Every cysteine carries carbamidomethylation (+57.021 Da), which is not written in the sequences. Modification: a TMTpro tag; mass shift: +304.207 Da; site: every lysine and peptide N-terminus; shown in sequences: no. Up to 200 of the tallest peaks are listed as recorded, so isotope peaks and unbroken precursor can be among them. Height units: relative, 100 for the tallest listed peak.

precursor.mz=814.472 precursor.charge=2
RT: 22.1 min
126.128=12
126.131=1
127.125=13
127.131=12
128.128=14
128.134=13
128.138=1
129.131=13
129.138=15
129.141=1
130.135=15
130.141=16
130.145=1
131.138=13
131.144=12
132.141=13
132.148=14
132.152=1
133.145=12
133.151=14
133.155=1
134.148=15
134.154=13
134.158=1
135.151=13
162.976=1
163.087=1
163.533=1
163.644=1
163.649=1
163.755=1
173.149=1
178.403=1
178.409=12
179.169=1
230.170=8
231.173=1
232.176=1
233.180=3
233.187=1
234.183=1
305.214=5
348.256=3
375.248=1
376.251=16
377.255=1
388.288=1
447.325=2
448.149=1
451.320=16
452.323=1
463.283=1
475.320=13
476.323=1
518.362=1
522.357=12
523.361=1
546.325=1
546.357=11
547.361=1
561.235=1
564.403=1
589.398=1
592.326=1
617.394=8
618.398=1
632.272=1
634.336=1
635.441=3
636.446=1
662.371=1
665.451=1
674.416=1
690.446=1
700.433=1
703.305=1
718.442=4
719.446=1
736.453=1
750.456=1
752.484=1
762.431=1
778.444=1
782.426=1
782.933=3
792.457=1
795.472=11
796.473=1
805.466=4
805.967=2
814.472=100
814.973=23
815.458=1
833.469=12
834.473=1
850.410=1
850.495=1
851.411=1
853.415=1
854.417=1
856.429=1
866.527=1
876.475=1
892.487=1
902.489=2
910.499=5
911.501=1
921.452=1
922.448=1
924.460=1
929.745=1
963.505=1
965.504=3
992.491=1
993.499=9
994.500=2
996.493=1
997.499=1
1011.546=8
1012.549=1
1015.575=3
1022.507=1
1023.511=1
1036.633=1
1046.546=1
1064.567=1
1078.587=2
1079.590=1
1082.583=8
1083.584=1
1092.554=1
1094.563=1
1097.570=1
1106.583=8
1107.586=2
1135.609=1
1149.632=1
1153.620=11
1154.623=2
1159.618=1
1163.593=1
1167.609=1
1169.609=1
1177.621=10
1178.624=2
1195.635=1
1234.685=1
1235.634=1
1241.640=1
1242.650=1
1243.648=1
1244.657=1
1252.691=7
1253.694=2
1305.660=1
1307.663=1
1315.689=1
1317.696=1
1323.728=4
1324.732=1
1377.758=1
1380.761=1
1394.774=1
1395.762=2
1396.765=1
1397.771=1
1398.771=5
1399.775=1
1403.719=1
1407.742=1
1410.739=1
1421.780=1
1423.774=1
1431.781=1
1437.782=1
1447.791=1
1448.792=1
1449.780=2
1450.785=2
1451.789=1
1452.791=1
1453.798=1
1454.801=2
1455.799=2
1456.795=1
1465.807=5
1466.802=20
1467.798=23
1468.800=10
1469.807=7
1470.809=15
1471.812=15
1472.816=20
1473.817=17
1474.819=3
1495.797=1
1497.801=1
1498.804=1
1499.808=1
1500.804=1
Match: AVAATDCIAK
Confidence: 99%
Elemental formula: C58[13C]14H124N14[15N]4O21S; Theoretical neutral mass: 1626.9260 Da; Matched intensity: 71%; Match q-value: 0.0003; Source protein: Alpha-2-HS-glycoprotein (AHSG, P12763); Measured neutral mass: 1626.929 Da; Order not shown by the fragments: none
Annotated peaks:
- 451.32: y1
- 522.36: y2
- 635.44: y3
- 795.47: y4
- 910.50: y5
- 1011.55: y6
- 1082.58: y7
- 1153.62: y8
- 1252.69: y9
- 376.25: b1
- 475.32: b2
- 546.36: b3
- 617.39: b4
- 718.44: b5
- 833.47: b6
- 993.50: b7
- 1106.58: b8
- 1177.62: b9
- 778.44: y4-17
- 892.49: y5-18
- 1064.57: y7-18
- 1135.61: y8-18
- 1234.69: y9-18
- 700.43: b5-18
- 1159.62: b9-18
- 348.26: a1
- 447.33: a2
- 518.36: a3
- 589.40: a4
- 690.45: a5
- 965.50: a7
- 1078.59: a8
- 1149.63: a9
- 805.47: parent-18^2+
- 814.47: parent^2+
- 448.15: internal-ATDC
- 305.21: tag ion
- 126.13: reporter
- 126.13: reporter
- 127.13: reporter
- 127.13: reporter
- 128.13: reporter
- 128.13: reporter
- 128.14: reporter
- 129.13: reporter
- 129.14: reporter
- 129.14: reporter
- 130.14: reporter
- 130.14: reporter
- 130.15: reporter
- 131.14: reporter
- 131.14: reporter
- 132.14: reporter
- 132.15: reporter
- 132.15: reporter
- 133.15: reporter
- 133.15: reporter
- 133.16: reporter
- 134.15: reporter
- 134.15: reporter
- 134.16: reporter
- 135.15: reporter
- 377.26: b1 13C
- 452.32: y1 13C
- 476.32: b2 13C
- 523.36: y2 13C
- 547.36: b3 13C
- 618.40: b4 13C
- 636.45: y3 13C
- 719.45: b5 13C
- 796.47: y4 13C
- 805.97: parent-18^2+ 13C
- 814.97: parent^2+ 13C
- 834.47: b6 13C
- 911.50: y5 13C
- 994.50: b7 13C
- 1012.55: y6 13C
- 1079.59: a8 13C
- 1083.58: y7 13C
- 1107.59: b8 13C
- 1154.62: y8 13C
- 1178.62: b9 13C
- 1253.69: y9 13C

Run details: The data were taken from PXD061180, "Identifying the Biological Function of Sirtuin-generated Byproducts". Origin (species): Homo sapiens. Sample details: strain: HCT116; material: cell lysate; extract: soluble fraction after 48-58 °C heat gradient; multiplexed treatments: water control, O-acetyl-ADP-ribose, ADP-ribose, nicotinamide, NAD, AMP (1 mM each). The peptides result from digestion with trypsin. Peptides were fragmented with HCD and the spectra were recorded on Orbitrap Fusion Lumos.